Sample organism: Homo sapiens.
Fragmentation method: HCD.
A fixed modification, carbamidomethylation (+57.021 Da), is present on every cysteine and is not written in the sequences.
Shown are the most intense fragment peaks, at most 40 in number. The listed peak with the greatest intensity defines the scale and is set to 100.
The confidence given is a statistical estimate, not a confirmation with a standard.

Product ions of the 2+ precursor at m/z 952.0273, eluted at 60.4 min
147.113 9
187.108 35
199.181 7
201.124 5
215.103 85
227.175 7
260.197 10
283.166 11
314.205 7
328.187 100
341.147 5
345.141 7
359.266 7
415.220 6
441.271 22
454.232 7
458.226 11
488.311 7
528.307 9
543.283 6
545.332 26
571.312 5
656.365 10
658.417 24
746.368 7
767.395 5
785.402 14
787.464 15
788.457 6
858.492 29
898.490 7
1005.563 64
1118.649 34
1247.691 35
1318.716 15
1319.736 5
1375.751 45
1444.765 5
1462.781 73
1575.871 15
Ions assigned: y(1) 147.113, y(2) 260.197, y(3) 359.266, y(4) 488.311, y(5) 545.332, y(6) 658.417, y(7) 787.464, y(8) 858.492, y(9) 1005.563, y(10) 1118.649, y(11) 1247.691, y(13) 1375.751, y(14) 1462.781, y(15) 1575.871, b(2) 215.103, b(3) 328.187, b(4) 441.271, b(5) 528.307, b(7) 656.365, b(8) 785.402, b(9) 898.490, y(14)-H2O 1444.765, b(8)-H2O 767.395, a(2) 187.108, internal LL-CO 199.181, internal LS 201.124, internal LL 227.175, internal SGAE 345.141
Top hit: DVLLSGAEIFAELGEVIK - almost certain, 99%
Modified residues: none
Formula: C87H143N19O28
Mass error: +2.7 ppm
Share of listed intensity explained: 89%
Protein's organism: Homo sapiens
Measured neutral mass: 1902.040 Da